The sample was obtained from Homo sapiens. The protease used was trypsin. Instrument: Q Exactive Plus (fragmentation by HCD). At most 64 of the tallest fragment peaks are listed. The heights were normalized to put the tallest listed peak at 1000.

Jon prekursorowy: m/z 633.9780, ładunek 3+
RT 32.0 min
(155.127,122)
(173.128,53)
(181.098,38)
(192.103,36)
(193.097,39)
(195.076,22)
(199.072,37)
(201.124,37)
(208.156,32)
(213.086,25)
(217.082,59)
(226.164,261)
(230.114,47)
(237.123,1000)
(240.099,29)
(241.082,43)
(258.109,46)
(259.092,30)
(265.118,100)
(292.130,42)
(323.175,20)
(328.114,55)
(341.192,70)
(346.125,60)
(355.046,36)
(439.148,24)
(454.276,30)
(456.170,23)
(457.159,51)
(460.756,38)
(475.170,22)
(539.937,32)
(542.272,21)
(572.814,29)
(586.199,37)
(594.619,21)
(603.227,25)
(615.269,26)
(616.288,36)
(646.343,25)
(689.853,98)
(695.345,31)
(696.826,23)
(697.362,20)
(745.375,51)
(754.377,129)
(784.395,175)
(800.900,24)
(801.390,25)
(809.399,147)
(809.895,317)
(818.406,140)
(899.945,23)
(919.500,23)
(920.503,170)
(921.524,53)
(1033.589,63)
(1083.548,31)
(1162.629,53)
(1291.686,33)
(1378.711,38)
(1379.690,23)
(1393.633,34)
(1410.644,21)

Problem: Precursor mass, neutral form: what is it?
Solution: Neutral mass: 1898.912 Da; formula: (m/z − 1.00728) × 3.

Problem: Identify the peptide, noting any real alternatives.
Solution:
#1 TYQESEEIK(+8.01)SNELDAK(+8.01) [99%]

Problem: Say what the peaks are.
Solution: 237.123 a2, 809.895 y14-NH3 2+, 226.164 y2, 784.395 y7, 920.503 y8, 809.399 y14-H2O 2+, 818.406 y14 2+, 754.377 y13 2+, 155.127 y1, 265.118 b2, 689.853 y12 2+, 341.192 y3, 1033.589 y9, 346.125 ESE internal, 217.082 ES internal, 328.114 ESE-H2O internal, 1162.629 y10, 745.375 y13-H2O 2+, 230.114 QE-CO internal, 258.109 QE internal, 241.082 EE-H2O internal, 292.130 YQ internal, 460.756 y8 2+, 1378.711 y12, 199.072 ES-H2O internal, 259.092 EE internal, 454.276 y4, 572.814 y10-H2O 2+, 240.099 QE-H2O internal, 646.343 y11 2+, 899.945 y15 2+, 475.170 ESEE internal, 697.362 y6

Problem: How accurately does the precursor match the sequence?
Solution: Calculated m/z 633.9766 implies an error of +2.2 ppm.

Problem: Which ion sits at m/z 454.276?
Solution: The peak at m/z 454.276 comes from y4, that is, the last 4 residues (LDAK), charge 1+.